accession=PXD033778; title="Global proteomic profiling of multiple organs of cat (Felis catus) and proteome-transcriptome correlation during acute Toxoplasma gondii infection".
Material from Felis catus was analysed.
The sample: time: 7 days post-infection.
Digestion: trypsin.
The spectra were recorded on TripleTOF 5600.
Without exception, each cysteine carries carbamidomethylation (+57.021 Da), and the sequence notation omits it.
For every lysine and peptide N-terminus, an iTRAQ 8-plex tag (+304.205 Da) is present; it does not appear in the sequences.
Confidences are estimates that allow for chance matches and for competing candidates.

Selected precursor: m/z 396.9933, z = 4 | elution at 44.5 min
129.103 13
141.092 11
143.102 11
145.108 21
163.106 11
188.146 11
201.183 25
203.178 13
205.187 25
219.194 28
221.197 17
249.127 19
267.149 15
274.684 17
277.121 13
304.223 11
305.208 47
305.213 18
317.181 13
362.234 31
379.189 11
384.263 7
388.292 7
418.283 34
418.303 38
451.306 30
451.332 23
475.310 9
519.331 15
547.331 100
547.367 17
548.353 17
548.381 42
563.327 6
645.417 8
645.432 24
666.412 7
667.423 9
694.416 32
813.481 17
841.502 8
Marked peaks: 305.213 whole tag, 418.303 b1, 451.332 y1, 547.331 b2, 548.381 y2, 645.417 y3, 666.412 a3, 694.416 b3, 841.502 b4
Ranked matches: {"LEFFVPPK": "high"}
Chemical formula: C64[13C]14H121N15[15N]2O17 | Explained intensity: 33% | Observed mass: 1583.944 Da